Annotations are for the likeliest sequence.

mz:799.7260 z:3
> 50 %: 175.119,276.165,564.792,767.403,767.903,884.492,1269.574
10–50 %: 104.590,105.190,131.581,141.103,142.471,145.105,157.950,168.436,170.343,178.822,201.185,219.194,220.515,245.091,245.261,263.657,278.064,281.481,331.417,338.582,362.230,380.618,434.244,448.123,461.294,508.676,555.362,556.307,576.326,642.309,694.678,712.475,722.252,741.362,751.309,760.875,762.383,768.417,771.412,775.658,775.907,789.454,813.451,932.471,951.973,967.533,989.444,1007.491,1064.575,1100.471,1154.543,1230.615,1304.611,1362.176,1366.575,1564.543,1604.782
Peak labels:
| m/z | ion |
|---|---|
| 884.492 | y9 |
| 1269.574 | b10 |
| 564.792 | y11^2 |
| 175.119 | y1 |
| 813.451 | y8 |
| 1064.575 | y11-CH4SO |
| 576.326 | b3 |
| 762.383 | b5 |
| 434.244 | y9-NH3^2 |
| 461.294 | b2 |
| 932.471 | b7-H2O |
| 1154.543 | b9 |
| 1007.491 | b8 |
| 555.362 | y5 |
| 362.230 | b1 |
Interpretation: (itraq8)-GVDADSTGFDPM(ox)AGSNPAVIR
Conf.: almost certain, 99%
Alternatives: none close
Modifications: an iTRAQ 8-plex tag on the N-terminus and oxidation on M12 | Formula: C94[13C]7H161N28[15N]O36S | Precursor mass error: -1.0 ppm | Share of listed intensity explained: 34% | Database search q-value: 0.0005

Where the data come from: organism=Phaeodactylum tricornutum. The digestion used trypsin. The peptides were measured on LTQ Orbitrap Velos.